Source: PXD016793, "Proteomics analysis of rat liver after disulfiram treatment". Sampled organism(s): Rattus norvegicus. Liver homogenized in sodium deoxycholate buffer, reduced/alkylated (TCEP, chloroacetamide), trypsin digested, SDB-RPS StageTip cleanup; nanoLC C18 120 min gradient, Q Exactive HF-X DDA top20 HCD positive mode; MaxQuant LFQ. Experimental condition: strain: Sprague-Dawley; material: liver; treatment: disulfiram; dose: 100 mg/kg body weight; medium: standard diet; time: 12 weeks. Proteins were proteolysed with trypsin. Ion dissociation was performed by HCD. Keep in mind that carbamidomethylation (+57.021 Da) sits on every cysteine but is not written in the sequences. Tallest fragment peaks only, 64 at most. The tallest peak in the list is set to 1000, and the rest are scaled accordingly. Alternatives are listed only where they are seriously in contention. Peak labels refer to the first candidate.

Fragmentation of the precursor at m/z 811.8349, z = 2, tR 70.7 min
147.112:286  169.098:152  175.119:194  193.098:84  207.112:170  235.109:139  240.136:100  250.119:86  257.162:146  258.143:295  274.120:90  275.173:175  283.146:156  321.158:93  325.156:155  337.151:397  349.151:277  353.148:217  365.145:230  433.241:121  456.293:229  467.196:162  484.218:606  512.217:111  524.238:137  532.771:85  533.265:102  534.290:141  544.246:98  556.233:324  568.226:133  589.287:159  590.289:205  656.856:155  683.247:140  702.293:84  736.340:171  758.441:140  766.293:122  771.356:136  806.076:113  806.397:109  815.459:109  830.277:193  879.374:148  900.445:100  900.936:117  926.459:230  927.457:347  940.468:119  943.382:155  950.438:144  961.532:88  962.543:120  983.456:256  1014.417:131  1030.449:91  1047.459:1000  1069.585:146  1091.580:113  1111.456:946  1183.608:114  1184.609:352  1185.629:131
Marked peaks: 1047.459 [y9-CH4SO], 1111.456 [y9], 484.218 [a5], 556.233 [y9++], 147.112 [y1], 349.151 [b4], 365.145 [int(SGGY)], 830.277 [y6], 207.112 [a2], 943.382 [y7], 879.374 [y7-CH4SO], 683.247 [y5], 235.109 [b2], 524.238 [y9-CH4SO++], 568.226 [y4], 1014.417 [y8], 512.217 [b5], 544.246 [int(PALM[+15.9949]D)], 321.158 [a4], 274.120 [b3-H2O]
Possible peptides:
1. FSGGYPALM[+15.9949]DCM[+15.9949]NK (prob. 0.99)
Mods: oxidation on M9 and oxidation on M12
Formula: C68H103N17O23S3
Precursor error: -1.4 ppm
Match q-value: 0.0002
Protein match: Nipsnap homolog 1 (Nipsnap1, A0A8I6ALY8)
Residues: 158-171
Precursor neutral mass: 1621.655 Da
Order not fixed by the main ion series: F1-S2, C11-N13